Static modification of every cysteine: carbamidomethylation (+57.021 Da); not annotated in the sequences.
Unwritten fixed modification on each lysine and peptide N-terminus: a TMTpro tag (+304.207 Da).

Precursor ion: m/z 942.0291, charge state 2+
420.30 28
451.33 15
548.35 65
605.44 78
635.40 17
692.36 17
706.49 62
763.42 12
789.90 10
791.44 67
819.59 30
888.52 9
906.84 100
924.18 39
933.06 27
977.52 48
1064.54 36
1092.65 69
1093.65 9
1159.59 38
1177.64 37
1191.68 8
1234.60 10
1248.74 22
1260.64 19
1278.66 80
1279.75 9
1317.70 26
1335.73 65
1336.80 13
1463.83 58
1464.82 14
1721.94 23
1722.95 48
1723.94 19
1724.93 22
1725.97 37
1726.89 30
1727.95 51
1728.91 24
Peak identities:
- 451.33: y1 +K
- 605.44: y3 +GP
- 706.49: y4 +T
- 819.59: y5 +L
- 1092.65: y7 +WS
- 1191.68: y8 +V
- 1248.74: y9 +G
- 1463.83: y12 +GAS
- 420.30: b1 +D
- 635.40: b4 +GAS
- 692.36: b5 +G
- 791.44: b6 +V
- 977.52: b7 +W
- 1064.54: b8 +S
- 1177.64: b9 +L
- 1278.66: b10 +T
- 888.52: y6-H2O
- 1159.59: b9-H2O
- 1260.64: b10-H2O
- 1317.70: b11-H2O
- 763.42: a6
- 548.35: y2 or b3
- 1335.73: y10 or b11
- 933.06: precursor-H2O++
- 1093.65: y7 isotope
- 1279.75: b10 isotope
- 1464.82: y12 isotope
Candidate: DGASGVWSLTGPK [0.99]
Precursor mass error: -0.5 ppm; Cleavages seen: 9 of 12; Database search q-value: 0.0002; From protein: Neopullulanase / Maltodextrin glucosidase (KY5_2221c, A0A291Q692); Organism: Streptomyces formicae; Precursor neutral mass: 1882.044 Da

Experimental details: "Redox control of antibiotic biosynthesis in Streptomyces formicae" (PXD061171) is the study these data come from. The sample is from Streptomyces formicae. Experimental condition: material: whole-cell biomass; medium: SFM agar; time: 5 days growth. enzyme=trypsin. Mass spectrometer Orbitrap Eclipse, fragmentation CID. Fragment tolerance: 0.5 m/z.